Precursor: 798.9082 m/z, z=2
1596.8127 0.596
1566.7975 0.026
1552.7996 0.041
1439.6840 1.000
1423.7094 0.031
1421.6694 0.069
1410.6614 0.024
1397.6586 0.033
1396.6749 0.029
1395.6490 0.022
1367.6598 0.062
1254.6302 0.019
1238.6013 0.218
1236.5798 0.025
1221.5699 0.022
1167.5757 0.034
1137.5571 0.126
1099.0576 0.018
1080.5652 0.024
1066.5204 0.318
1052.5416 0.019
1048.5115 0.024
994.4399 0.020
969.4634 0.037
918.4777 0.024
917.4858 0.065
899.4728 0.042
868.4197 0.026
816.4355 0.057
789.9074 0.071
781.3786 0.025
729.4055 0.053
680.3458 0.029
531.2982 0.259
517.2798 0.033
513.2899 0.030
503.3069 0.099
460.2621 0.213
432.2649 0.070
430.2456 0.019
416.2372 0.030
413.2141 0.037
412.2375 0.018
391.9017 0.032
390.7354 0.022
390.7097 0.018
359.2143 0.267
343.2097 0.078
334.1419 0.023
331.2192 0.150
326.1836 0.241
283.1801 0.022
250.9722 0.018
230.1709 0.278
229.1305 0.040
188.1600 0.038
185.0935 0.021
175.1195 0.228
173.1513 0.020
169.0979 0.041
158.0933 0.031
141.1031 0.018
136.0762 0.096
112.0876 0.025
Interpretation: [TMT6plex]-ETAPTSTYSSPAR (99%)
Chemical formula: C65[13C]4H110N17[15N]O25
Bond coverage: 11 of 12
Protein: Heat shock 70 kDa protein 12A (Hspa12a, Q8K0U4)
Location: 15-27
Taxon: Mus musculus
Measured neutral mass: 1595.802 Da
Order taken from the database: P11-A12
Ions assigned:
1596.8127 0.596 = parent
1566.7975 0.026 = ?
1552.7996 0.041 = ?
1439.6840 1.000 = ?
1423.7094 0.031 = ?
1421.6694 0.069 = ?
1410.6614 0.024 = ?
1397.6586 0.033 = ?
1396.6749 0.029 = ?
1395.6490 0.022 = ?
1367.6598 0.062 = ?
1254.6302 0.019 = ?
1238.6013 0.218 = y12
1236.5798 0.025 = b10-H2O
1221.5699 0.022 = y12-NH3
1167.5757 0.034 = b9
1137.5571 0.126 = y11
1099.0576 0.018 = ?
1080.5652 0.024 = ?
1066.5204 0.318 = y10
1052.5416 0.019 = ?
1048.5115 0.024 = y10-H2O
994.4399 0.020 = ?
969.4634 0.037 = y9
918.4777 0.024 = ?
917.4858 0.065 = b7
899.4728 0.042 = b7-H2O
868.4197 0.026 = y8
816.4355 0.057 = b6
789.9074 0.071 = parent-H2O^2+
781.3786 0.025 = y7
729.4055 0.053 = b5
680.3458 0.029 = y6
531.2982 0.259 = b3
517.2798 0.033 = y5
513.2899 0.030 = b3-H2O
503.3069 0.099 = a3
460.2621 0.213 = b2
432.2649 0.070 = a2
430.2456 0.019 = y4
416.2372 0.030 = ?
413.2141 0.037 = y4-NH3
412.2375 0.018 = y4-H2O
391.9017 0.032 = ?
390.7354 0.022 = ?
390.7097 0.018 = ?
359.2143 0.267 = b1
343.2097 0.078 = y3
334.1419 0.023 = ?
331.2192 0.150 = a1
326.1836 0.241 = y3-NH3
283.1801 0.022 = ?
250.9722 0.018 = ?
230.1709 0.278 = intact tag
229.1305 0.040 = y2-NH3
188.1600 0.038 = ?
185.0935 0.021 = internal SP
175.1195 0.228 = y1
173.1513 0.020 = ?
169.0979 0.041 = internal AP
158.0933 0.031 = y1-NH3
141.1031 0.018 = internal AP-CO
136.0762 0.096 = Imm-Y
112.0876 0.025 = Imm-R-NH3

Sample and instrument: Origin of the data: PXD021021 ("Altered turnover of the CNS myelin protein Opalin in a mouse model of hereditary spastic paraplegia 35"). The material is from Mus musculus. Myelin purified from brain by sucrose gradient; acetone precipitation, DTT reduction, acrylamide alkylation, trypsin digestion, TMTsixplex labelling, OFFGEL fractionation (12 fractions), StageTip desalting; Easy-nLC C18 60 min gradient, Orbitrap Velos HCD top10. Recorded for this sample: material: brain myelin; mixed conditions: wild type and FA2H knockout at 6, 13 and 17 months. Enzyme: trypsin. The spectra were recorded on LTQ Orbitrap Velos. Fragments with a clear isotope pattern were recalculated as singly charged ions.